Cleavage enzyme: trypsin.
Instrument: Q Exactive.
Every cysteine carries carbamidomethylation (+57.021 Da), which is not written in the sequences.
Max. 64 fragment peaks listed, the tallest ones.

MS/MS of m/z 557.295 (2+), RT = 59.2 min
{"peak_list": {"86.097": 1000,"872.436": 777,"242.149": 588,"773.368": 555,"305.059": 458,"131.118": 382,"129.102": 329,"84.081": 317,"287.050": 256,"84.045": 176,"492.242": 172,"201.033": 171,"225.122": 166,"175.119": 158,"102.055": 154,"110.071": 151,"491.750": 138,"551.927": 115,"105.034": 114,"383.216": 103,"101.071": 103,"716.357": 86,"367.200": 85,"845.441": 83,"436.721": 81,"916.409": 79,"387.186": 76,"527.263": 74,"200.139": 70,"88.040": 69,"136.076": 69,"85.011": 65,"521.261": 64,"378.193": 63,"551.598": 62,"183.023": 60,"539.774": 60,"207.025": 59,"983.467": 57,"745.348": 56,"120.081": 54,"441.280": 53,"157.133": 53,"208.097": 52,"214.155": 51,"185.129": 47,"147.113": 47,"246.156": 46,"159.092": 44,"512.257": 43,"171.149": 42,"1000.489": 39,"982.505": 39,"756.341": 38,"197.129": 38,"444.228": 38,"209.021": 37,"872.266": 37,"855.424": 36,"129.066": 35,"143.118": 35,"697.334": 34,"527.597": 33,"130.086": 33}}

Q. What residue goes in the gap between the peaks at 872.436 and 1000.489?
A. Observed 128.053, residue mass 128.059, matched to glutamine (Q).

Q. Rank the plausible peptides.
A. LQVGGFEHAR 99%

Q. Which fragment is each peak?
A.
86.097  imm. L/I
872.436  y8
242.149  b2
773.368  y7
84.045  imm. E-18
492.242  y9-17^2
225.122  b2-17
175.119  y1
102.055  imm. E
110.071  imm. H
491.750  y9-18^2
383.216  y3
101.071  imm. Q
436.721  y8^2
387.186  y7^2
983.467  y9-17
120.081  imm. F
214.155  a2
246.156  y2
512.257  y4
1000.489  y9
756.341  y7-17

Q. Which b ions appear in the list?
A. b2.

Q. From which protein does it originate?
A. Mitochondrial thiamine pyrophosphate carrier (SLC25A19, Q9HC21, Homo sapiens), residues 244 to 253; number of other genes with the same peptide: 1.

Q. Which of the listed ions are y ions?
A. y1, y2, y3, y4, y7, y8 and y9.

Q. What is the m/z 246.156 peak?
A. Identity of m/z 246.156: y2 - the last 2 residues (AR), charge 1+.